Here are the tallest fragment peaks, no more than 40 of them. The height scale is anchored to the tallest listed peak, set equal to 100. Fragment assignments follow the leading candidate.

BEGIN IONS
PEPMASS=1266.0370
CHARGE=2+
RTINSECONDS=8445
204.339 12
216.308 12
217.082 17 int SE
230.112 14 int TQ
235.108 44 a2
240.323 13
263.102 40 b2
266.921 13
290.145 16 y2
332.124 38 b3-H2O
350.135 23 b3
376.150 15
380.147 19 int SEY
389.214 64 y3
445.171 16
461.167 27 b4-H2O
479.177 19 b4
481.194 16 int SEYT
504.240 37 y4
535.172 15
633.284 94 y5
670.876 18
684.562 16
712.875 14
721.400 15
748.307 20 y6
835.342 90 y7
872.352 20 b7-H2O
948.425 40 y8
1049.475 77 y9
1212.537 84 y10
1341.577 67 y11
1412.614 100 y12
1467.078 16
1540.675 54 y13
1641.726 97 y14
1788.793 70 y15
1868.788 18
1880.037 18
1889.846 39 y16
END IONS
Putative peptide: DFSEYTFTQAEYTISDEDVDR (firm)
Calculated mass: 2530.0660 Da
Error: -2.6 ppm
Share of listed intensity explained: 85%
Backbone bonds with an ion: 18 of 20
Observed mass: 2530.059 Da
Stretches of unproven order: D1-F2, D20-R21

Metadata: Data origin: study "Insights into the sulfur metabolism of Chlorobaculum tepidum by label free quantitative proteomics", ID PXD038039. Origin (species): Chlorobaculum tepidum TLS. Experimental condition: material: whole cell lysate; time: 20 hours post incubation. Protein digestion was performed with trypsin. Ions fragmented via HCD.